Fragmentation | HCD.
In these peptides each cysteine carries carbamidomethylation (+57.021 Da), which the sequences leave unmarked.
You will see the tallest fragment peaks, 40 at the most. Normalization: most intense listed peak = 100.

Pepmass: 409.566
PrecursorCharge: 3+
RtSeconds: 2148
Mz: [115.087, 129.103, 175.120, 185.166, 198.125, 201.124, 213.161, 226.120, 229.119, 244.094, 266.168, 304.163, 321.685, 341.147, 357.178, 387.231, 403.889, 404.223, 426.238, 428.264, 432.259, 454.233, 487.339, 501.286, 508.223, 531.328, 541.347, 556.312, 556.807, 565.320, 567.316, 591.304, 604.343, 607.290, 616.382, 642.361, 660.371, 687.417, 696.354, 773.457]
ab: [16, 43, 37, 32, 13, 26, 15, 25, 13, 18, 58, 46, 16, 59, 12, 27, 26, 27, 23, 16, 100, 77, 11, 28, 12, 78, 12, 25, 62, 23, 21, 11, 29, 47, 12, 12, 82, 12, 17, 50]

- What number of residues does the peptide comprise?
  Peptide length = 10 residues.

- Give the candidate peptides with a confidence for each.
  PQDILEVKER
Confidence: 99%
Other possibilities: -

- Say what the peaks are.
  - 175.120: y1
- 198.125: a2
- 201.124: internal DI-CO
- 226.120: b2
- 229.119: internal DI
- 244.094: internal QD
- 266.168: y4(2+)
- 304.163: y2
- 321.685: y5-H2O(2+)
- 341.147: b3
- 357.178: internal QDI
- 387.231: y6(2+)
- 403.889: prec-NH3(3+)
- 404.223: prec-NH3(3+) iso1
- 426.238: a4
- 432.259: y3
- 454.233: b4
- 501.286: y8(2+)
- 531.328: y4
- 556.312: y9-H2O(2+)
- 556.807: y9-NH3(2+)
- 565.320: y9(2+)
- 567.316: b5
- 642.361: y5-H2O
- 660.371: y5
- 696.354: b6
- 773.457: y6